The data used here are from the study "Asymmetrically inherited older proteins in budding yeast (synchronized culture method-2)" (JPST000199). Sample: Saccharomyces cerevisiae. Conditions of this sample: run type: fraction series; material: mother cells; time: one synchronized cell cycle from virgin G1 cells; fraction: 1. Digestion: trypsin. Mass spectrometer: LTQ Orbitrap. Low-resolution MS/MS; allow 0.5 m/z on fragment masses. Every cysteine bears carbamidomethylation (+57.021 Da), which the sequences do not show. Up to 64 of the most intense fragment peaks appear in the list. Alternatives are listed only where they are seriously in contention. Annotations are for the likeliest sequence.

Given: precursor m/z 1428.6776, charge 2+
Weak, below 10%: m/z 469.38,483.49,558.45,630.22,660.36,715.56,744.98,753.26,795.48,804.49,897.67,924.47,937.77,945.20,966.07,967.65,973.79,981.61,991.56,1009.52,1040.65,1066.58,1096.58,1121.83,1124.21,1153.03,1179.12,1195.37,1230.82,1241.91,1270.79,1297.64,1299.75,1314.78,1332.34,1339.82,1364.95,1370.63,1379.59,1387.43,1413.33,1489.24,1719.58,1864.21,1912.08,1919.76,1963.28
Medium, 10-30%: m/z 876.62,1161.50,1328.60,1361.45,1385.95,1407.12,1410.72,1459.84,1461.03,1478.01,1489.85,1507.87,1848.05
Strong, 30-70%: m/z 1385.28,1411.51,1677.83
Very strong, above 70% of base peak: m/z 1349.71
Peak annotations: 795.48 [y7], 876.62 [b8-H2O], 924.47 [y18^2], 981.61 [a9], 991.56 [b9-H2O], 1009.52 [b9], 1066.58 [b10], 1161.50 [b11-H2O], 1314.78 [y25^2], 1349.71 [y13], 1379.59 [b13], 1459.84 [y14-H2O], 1478.01 [y14], 1489.85 [b14-H2O], 1507.87 [b14], 1677.83 [y16], 1848.05 [y18]
Possible sequences:
* DLCSITGFDGISLQPNSGAQGEYTGLR, probable, 90%
Intensity explained: 43%
Protein: Glycine dehydrogenase (decarboxylating), mitochondrial (GCV2, P49095)
Organism: Saccharomyces cerevisiae
Neutral mass: 2855.341 Da
Order not fixed by the main ion series: D1-L2, C3-D9, S12-L13, P15-Q20, G21-R27